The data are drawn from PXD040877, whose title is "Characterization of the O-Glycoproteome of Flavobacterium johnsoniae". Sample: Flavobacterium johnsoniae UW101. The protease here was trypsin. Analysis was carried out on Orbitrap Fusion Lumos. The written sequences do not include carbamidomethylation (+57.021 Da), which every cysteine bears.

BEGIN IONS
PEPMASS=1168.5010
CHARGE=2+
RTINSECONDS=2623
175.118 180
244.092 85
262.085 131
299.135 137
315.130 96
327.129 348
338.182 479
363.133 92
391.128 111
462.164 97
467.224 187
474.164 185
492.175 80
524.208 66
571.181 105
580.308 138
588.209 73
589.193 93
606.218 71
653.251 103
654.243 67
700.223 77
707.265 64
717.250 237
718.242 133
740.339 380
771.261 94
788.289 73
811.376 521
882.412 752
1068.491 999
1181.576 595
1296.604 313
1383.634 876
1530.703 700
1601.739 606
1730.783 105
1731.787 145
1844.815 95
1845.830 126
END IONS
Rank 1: ESGAM(+15.99)NEAFSDIWAACIEYR
Conf.: high, 99%
Chemical formula: C100H146N26O35S2
Calculated mass: 2334.9885 Da
Mass error: -0.5 ppm
Explained intensity: 91%
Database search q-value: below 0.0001
From protein: Peptidase family M4, thermolysin (Fjoh_0886, A5FLJ5)
Neutral mass: 2334.987 Da
Matched peaks: 175.118 y1; 338.182 y2; 467.224 y3; 580.308 y4; 740.339 y5; 811.376 y6; 882.412 y7; 1068.491 y8; 1181.576 y9; 1296.604 y10; 1383.634 y11; 1530.703 y12; 1601.739 y13; 1730.783 y14; 1844.815 y15; 492.175 b5; 606.218 b6; 327.129 b4-H2O; 474.164 b5-H2O; 588.209 b6-H2O; 589.193 b6-NH3; 717.250 b7-H2O; 788.289 b8-H2O; 244.092 int NE; 262.085 int M(+15.99)N; 315.130 int NEA; 363.133 int SGAM(+15.99); 391.128 int M(+15.99)NE; 462.164 int AM(+15.99)NE; 1731.787 y14 iso1; 1845.830 y15 iso1